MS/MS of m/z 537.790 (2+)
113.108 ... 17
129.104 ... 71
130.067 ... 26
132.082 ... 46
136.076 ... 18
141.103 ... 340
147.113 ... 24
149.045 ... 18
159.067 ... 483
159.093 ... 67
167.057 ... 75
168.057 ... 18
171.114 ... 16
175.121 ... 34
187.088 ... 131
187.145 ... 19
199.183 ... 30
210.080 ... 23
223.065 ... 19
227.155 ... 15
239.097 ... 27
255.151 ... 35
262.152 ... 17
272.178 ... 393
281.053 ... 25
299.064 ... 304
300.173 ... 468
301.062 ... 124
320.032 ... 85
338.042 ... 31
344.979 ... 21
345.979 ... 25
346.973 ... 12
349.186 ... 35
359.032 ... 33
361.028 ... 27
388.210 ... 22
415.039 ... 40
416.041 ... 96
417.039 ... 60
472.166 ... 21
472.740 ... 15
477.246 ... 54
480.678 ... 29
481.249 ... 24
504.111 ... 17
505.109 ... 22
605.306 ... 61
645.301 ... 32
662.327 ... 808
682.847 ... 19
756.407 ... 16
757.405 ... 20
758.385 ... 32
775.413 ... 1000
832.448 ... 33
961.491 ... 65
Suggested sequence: LWIGQQSSR
Estimated probability: 90%
Mods: none; Calculated monoisotopic mass: 1073.5618 Da; Share of listed intensity explained: 56%; Neutral mass: 1073.565 Da; Order taken from the database: none
Fragment assignments:
  775.413 y7
  662.327 y6
  300.173 b2
  272.178 a2
  159.093 immonium W
  961.491 y8
  605.306 y5
  477.246 y4
  349.186 y3
  175.121 y1
  758.385 y7-NH3
  645.301 y6-NH3
  481.249 y8^2+
  388.210 y7^2+
  757.405 y7-H2O
  262.152 y2
  171.114 int IG
  472.740 y8-NH3^2+

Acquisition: Material from Homo sapiens was analysed. The fragmentation method was HCD.